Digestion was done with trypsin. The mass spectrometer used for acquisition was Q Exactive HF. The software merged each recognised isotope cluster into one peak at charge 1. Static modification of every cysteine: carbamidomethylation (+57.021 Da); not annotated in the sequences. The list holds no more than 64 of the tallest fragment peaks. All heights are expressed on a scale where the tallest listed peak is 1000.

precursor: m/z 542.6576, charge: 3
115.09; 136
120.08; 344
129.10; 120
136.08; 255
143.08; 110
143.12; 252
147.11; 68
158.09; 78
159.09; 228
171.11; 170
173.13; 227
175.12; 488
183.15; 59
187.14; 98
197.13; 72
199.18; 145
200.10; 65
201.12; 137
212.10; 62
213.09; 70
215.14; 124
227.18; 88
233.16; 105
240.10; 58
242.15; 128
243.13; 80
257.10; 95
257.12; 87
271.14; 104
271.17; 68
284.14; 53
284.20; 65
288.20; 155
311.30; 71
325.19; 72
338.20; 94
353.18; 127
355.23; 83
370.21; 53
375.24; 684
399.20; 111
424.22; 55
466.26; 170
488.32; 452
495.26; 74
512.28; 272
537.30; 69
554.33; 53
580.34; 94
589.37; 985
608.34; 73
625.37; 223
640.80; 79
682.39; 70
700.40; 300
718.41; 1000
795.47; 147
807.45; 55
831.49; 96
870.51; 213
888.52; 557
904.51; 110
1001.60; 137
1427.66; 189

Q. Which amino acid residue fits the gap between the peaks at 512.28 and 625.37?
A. Gap: 113.09 | Match: leucine or isoleucine (L/I) | Residue mass: 113.08

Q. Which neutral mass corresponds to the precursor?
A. Using (m/z − 1.00728) × 3, the mass is 1624.951 Da.

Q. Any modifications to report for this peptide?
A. No modification to report.

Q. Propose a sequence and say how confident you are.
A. AAQQLLLGLETLSLR [99%]

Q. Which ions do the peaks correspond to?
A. 115.09 [a2]; 143.08 [b2]; 143.12 [int(LG-CO)]; 158.09 [y1-NH3]; 171.11 [int(LG)]; 173.13 [int(LS-CO)]; 175.12 [y1]; 187.14 [int(TL-CO)]; 197.13 [int(TL-H2O)]; 199.18 [int(LL-CO)]; 200.10 [int(AQ)]; 201.12 [int(LS)]; 215.14 [int(TL)]; 227.18 [int(LL)]; 242.15 [int(QL)]; 243.13 [int(LE)]; 257.12 [int(QQ)]; 271.14 [b3]; 271.17 [y2-NH3]; 284.20 [int(LLG)]; 288.20 [y2]; 355.23 [int(QLL)]; 370.21 [int(QQL)]; 375.24 [y3]; 399.20 [b4]; 488.32 [y4]; 495.26 [b5-NH3]; 512.28 [b5]; 589.37 [y5]; 608.34 [b6-NH3]; 625.37 [b6]; 700.40 [y6-H2O]; 718.41 [y6]; 795.47 [b8]; 831.49 [y7]; 870.51 [y8-H2O]; 888.52 [y8]; 1001.60 [y9]